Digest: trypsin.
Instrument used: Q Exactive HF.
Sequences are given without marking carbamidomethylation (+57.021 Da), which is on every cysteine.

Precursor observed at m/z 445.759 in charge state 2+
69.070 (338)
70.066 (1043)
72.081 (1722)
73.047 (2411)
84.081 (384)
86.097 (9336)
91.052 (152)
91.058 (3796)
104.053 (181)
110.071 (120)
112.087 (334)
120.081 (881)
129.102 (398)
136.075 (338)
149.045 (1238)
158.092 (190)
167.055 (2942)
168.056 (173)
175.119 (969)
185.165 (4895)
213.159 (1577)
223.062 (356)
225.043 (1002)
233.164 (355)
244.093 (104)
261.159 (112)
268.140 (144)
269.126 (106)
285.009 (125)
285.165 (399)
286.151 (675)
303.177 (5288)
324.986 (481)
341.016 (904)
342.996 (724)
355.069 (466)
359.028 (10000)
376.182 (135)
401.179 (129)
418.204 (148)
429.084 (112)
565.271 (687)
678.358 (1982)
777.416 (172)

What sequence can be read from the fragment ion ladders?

Precursor: m/z 445.759; charge: 2+; neutral mass: 889.503 Da.

The y ions, taken from the C-terminus, build up from water plus a proton (19.018):
y1 175.119: +156.101 = R
y2 303.177: +128.058 = Q
y3 418.204: +115.027 = D
y4 565.271: +147.067 = F
y5 678.358: +113.087 = L/I
Going from the last y ion to the whole peptide (MH+): 212.15 = a gap that could be L/I + V

What the steps support is <gap 212.15>LFDQR; they leave the rest open. Read L as L or I.

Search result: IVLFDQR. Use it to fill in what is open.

IV weighs 212.152, for the gap of 212.15.
The peptide's calculated mass is 889.502 Da.

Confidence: confident
Identified fragments:
m/z 72.081: immonium V
m/z 86.097: immonium L/I
m/z 112.087: immonium R-NH3
m/z 120.081: immonium F
m/z 158.092: y1-NH3
m/z 175.119: y1
m/z 185.165: a2
m/z 213.159: b2
m/z 233.164: int. LF-CO
m/z 244.093: int. DQ
m/z 261.159: int. LF
m/z 285.165: y2-H2O
m/z 286.151: y2-NH3
m/z 303.177: y2
m/z 401.179: y3-NH3
m/z 418.204: y3
m/z 565.271: y4
m/z 678.358: y5